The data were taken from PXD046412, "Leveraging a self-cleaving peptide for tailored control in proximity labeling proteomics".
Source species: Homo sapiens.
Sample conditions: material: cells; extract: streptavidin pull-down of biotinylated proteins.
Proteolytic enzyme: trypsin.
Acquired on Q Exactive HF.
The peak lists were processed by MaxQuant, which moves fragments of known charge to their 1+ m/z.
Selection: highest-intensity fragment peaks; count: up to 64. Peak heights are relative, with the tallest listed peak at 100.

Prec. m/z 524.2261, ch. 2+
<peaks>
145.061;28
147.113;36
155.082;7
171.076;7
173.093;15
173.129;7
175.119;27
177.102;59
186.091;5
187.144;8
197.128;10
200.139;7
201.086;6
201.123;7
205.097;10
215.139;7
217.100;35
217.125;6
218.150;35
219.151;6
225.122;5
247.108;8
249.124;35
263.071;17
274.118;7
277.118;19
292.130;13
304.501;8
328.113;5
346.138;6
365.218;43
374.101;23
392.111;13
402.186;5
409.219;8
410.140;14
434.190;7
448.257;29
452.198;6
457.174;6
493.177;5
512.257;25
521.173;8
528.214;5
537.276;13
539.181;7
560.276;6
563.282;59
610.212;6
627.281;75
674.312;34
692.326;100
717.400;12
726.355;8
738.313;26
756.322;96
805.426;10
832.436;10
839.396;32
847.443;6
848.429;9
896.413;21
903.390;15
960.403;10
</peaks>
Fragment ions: 145.06 [b2], 147.11 [y1], 200.14 [y2-H2O], 201.12 [y2-NH3], 218.15 [y2], 274.12 [b3-H2O], 292.13 [b3], 365.22 [y3], 374.10 [internal EDM(+15.99)-H2O], 392.11 [internal EDM(+15.99)], 410.14 [internal DM(+15.99)F], 448.26 [y4-CH4SO], 452.20 [y7^2], 512.26 [y4], 539.18 [internal FEDM(+15.99)], 563.28 [y5-CH4SO], 627.28 [y5], 692.33 [y6-CH4SO], 738.31 [y6-H2O], 756.32 [y6], 839.40 [y7-CH4SO], 896.41 [y8-CH4SO], 903.39 [y7]
Peptide call: SGFEDM(+15.99)FAK (prob. 99%)
Mods: oxidation on M6
Monoisotopic mass: 1046.4379 Da
Intensity explained: 60%
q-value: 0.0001
Source protein: E3 SUMO-protein ligase RanBP2 (RANBP2, P49792)
Species: Homo sapiens
Observed mass: 1046.438 Da
Residues whose order the peaks leave open: S1-G2